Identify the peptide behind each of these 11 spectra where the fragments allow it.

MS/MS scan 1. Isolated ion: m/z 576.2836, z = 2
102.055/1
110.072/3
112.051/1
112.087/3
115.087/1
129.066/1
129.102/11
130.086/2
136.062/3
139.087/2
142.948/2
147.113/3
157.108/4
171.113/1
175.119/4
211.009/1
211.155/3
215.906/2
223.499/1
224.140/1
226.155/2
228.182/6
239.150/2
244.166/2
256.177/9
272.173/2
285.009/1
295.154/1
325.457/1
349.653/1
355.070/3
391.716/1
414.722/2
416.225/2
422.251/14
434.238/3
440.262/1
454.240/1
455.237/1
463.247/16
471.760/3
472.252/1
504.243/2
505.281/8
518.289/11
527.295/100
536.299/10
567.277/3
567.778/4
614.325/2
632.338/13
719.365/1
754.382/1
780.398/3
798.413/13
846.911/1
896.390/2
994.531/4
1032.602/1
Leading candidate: no reliable match

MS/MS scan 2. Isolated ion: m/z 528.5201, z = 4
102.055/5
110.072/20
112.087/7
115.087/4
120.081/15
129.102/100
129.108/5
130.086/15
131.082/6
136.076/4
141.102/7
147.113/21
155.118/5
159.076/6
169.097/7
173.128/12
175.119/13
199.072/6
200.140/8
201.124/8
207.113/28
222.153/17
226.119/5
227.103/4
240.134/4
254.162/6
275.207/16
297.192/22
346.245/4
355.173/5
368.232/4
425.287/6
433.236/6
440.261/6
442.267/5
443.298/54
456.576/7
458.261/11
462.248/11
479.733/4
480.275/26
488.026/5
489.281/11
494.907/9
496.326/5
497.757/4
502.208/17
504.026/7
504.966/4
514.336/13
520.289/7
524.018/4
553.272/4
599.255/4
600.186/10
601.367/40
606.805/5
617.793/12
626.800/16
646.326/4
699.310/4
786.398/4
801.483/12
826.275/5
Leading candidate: no confident match

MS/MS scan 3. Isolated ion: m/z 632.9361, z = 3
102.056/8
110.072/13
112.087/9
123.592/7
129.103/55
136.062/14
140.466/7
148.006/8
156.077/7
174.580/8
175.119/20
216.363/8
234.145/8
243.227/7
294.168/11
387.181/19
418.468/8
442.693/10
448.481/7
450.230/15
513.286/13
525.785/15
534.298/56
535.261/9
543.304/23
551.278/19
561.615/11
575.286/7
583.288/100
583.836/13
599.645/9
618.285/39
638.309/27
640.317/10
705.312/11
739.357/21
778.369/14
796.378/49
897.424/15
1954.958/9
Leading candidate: SRTGSESS[Phospho]QTGTSTTSSR
Certainty: fairly confident
Monoisotopic mass: 1895.7858 Da
Error: +0.3 ppm
Bonds covered: 9 of 17
Organism: Homo sapiens
Fragment matches:
175.12,y1
450.23,y4
551.28,y5
638.31,y6
739.36,y7
796.38,y8
897.42,y9
618.29,b6
705.31,b7
778.37,y8-H2O
102.06,immonium E
112.09,immonium R-NH3

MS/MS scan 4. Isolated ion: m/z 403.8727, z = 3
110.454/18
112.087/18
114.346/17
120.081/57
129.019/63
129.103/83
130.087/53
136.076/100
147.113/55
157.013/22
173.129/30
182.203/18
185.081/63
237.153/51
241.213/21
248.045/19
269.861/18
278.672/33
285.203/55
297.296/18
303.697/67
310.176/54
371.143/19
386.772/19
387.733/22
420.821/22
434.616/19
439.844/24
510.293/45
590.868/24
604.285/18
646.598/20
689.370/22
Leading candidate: RKS[Phospho]FTSLYK
Certainty: tentative
Lower-ranked matches: RKSFT[Phospho]SLYK [tentative]
The site of the modification is ambiguous.
Organism: Homo sapiens
Fragment matches, assuming the first:
147.11,y1
310.18,y2
510.29,y4
285.20,b2
129.10,y1-H2O
130.09,y1-NH3
689.37,b6-H3PO4
112.09,immonium R-NH3
120.08,immonium F
136.08,immonium Y

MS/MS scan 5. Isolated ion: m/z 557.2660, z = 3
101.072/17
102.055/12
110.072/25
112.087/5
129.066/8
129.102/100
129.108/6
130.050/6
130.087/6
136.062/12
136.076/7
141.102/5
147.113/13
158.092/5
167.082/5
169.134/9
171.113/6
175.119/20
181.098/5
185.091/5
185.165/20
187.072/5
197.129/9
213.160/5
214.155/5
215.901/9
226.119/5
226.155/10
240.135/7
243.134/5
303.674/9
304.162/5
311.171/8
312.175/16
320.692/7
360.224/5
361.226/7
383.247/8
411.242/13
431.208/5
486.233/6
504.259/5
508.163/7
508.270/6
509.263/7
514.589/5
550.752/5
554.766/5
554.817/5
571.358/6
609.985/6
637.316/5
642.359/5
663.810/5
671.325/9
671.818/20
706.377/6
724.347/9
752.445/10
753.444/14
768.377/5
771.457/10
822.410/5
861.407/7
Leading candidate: IVQIEQHSGAS[Phospho]QHR
Certainty: fairly confident
Lower-ranked matches: IVQIEQHS[Phospho]GASQHR [doubtful]
The site of the modification is ambiguous.
Monoisotopic mass: 1668.7733 Da
Error: +1.7 ppm
Bonds covered: 3 of 13
Organism: Homo sapiens
Fragment matches, assuming the first:
175.12,y1
312.18,y2
213.16,b2
158.09,y1-NH3
509.26,y4-H3PO4
637.32,y6-H3PO4
724.35,y7-H3PO4
861.41,y8-H3PO4
431.21,y8-H3PO4²⁺
185.17,a2
101.07,immonium Q
102.06,immonium E
110.07,immonium H
112.09,immonium R-NH3

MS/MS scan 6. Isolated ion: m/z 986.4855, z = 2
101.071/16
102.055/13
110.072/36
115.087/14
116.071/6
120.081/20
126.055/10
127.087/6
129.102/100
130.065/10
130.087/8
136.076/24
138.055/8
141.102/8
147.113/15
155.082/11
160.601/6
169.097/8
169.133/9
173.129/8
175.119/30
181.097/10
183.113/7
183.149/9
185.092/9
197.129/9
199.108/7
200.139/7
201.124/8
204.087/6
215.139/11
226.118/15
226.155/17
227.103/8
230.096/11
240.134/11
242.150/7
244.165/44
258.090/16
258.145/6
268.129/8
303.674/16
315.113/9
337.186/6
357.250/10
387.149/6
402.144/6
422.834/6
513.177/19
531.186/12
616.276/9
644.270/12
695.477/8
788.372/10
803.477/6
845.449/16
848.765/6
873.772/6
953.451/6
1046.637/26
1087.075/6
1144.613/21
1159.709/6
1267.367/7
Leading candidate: unknown

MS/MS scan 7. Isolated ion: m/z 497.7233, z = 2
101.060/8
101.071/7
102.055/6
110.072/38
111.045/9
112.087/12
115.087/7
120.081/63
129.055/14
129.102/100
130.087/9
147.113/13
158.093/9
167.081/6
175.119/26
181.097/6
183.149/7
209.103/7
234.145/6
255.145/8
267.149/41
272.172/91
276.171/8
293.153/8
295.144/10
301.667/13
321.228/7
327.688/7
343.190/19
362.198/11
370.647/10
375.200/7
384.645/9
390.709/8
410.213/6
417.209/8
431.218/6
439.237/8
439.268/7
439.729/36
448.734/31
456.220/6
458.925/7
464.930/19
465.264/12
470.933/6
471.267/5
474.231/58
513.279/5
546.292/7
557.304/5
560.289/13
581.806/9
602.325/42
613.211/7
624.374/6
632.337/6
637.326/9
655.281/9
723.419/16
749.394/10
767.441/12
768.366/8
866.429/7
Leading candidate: FFKGGGS[Phospho]SK
Certainty: leaning
Lower-ranked matches: FFKGGGSS[Phospho]K [doubtful]
The site of the modification is ambiguous.
Organism: Homo sapiens
Fragment matches, assuming the first:
147.11,y1
234.15,y2
295.14,b2
129.10,y1-H2O
130.09,y1-NH3
417.21,y5-H3PO4
209.10,y5-H3PO4²⁺
474.23,y6-H3PO4
602.33,y7-H3PO4
301.67,y7-H3PO4²⁺
749.39,y8-H3PO4
375.20,y8-H3PO4²⁺
267.15,a2
448.73,precursor-H3PO4²⁺
120.08,immonium F

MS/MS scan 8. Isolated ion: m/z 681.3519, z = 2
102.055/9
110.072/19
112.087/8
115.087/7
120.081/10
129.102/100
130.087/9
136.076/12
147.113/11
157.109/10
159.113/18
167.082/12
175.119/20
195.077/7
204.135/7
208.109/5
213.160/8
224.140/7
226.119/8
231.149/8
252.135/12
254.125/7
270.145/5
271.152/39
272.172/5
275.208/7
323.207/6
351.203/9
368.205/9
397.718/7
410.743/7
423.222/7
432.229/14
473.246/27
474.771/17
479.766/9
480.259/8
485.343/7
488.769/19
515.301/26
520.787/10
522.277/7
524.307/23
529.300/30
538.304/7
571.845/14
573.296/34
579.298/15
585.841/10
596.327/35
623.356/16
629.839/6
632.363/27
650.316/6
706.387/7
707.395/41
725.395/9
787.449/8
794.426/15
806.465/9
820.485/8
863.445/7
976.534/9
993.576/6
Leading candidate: RNPPGGKSS[Phospho]LVLG
Certainty: fairly confident
Monoisotopic mass: 1360.6864 Da
Error: +2.1 ppm
Bonds covered: 6 of 12
Organism: Homo sapiens
Fragment matches:
271.15,b2
368.21,b3
522.28,b5
579.30,b6
707.40,b7
794.43,b8
397.72,b8²⁺
993.58,y11-H3PO4
254.13,b2-NH3
863.45,b9-H3PO4
432.23,b9-H3PO4²⁺
976.53,b10-H3PO4
488.77,b10-H3PO4²⁺
538.30,b11-H3PO4²⁺
632.36,precursor-H3PO4²⁺
252.14,int PPG
112.09,immonium R-NH3

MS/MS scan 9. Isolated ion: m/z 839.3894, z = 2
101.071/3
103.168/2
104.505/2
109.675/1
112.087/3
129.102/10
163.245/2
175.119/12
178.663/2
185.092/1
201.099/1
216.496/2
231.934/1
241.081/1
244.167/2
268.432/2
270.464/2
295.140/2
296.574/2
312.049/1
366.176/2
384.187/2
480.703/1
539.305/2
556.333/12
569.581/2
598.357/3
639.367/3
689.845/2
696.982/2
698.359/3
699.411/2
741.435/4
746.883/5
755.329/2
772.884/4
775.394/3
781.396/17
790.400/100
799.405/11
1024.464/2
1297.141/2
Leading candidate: none found

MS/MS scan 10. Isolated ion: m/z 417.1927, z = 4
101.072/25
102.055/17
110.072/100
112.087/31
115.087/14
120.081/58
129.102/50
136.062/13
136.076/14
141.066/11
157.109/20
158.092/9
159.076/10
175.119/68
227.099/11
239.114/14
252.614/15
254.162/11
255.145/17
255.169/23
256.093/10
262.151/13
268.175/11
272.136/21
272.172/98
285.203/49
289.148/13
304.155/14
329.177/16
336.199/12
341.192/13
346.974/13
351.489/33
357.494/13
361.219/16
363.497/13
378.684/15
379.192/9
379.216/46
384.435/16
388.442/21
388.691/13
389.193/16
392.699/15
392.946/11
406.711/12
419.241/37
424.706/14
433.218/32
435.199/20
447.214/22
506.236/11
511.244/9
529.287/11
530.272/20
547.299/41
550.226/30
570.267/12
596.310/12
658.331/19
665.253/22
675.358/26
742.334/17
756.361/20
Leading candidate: RKSGET[Phospho]DHQQFPR
Certainty: leaning
Lower-ranked matches: RKS[Phospho]GETDHQQFPR [doubtful]
The site of the modification is ambiguous.
Organism: Homo sapiens
Fragment matches, assuming the first:
175.12,y1
272.17,y2
419.24,y3
547.30,y4
675.36,y5
406.71,y6²⁺
285.20,b2
157.11,y1-H2O
158.09,y1-NH3
254.16,y2-H2O
255.15,y2-NH3
529.29,y4-H2O
530.27,y4-NH3
658.33,y5-NH3
570.27,y9-H3PO4²⁺
268.18,b2-NH3
756.36,b7-H3PO4
378.68,b7-H3PO4²⁺
447.21,b8-H3PO4²⁺
511.24,b9-H3PO4²⁺
392.70,precursor-H3PO4⁴⁺
101.07,immonium Q
102.06,immonium E
110.07,immonium H
112.09,immonium R-NH3
120.08,immonium F
379.19,b7-H3PO4²⁺ M+1
392.95,precursor-H3PO4⁴⁺ M+1

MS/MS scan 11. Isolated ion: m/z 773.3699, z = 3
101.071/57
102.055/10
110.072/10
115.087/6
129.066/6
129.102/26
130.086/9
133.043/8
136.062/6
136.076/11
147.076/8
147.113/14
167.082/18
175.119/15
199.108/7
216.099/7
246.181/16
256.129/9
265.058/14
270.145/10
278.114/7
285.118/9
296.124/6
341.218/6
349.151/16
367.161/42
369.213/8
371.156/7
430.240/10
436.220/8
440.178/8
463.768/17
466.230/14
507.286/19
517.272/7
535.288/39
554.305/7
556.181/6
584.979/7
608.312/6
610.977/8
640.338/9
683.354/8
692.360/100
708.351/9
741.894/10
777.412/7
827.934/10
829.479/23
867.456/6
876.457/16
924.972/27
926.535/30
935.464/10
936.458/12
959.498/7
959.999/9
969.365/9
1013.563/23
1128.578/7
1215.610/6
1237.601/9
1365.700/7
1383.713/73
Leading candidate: SSQPS[Phospho]PTAVPASDSPPTKQEVK
Certainty: fairly confident
Lower-ranked matches: SS[Phospho]QPSPTAVPASDSPPTKQEVK [doubtful]
The site of the modification is ambiguous.
Monoisotopic mass: 2317.0839 Da
Error: +1.7 ppm
Bonds covered: 11 of 21
Organism: Homo sapiens
Fragment matches, assuming the first:
147.11,y1
246.18,y2
829.48,y7
926.54,y8
463.77,y8²⁺
1013.56,y9
507.29,y9²⁺
608.31,y11²⁺
1383.71,y13
692.36,y13²⁺
741.89,y14²⁺
777.41,y15²⁺
827.93,y16²⁺
876.46,y17²⁺
129.10,y1-H2O
130.09,y1-NH3
1365.70,y13-H2O
683.35,y13-H2O²⁺
867.46,y17-H2O²⁺
959.50,y19-H3PO4²⁺
285.12,b3-H2O
147.08,a2
199.11,int PT
216.10,int SQ
256.13,int PAS
265.06,int PS[Phospho]
270.15,int PTA
369.21,int PTAV
371.16,int PASD
101.07,immonium Q
102.06,immonium E
960.00,y19-H3PO4²⁺ M+1

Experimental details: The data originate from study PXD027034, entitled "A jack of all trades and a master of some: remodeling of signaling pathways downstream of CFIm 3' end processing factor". Taxonomy: Homo sapiens. MS instrument: Q Exactive HF.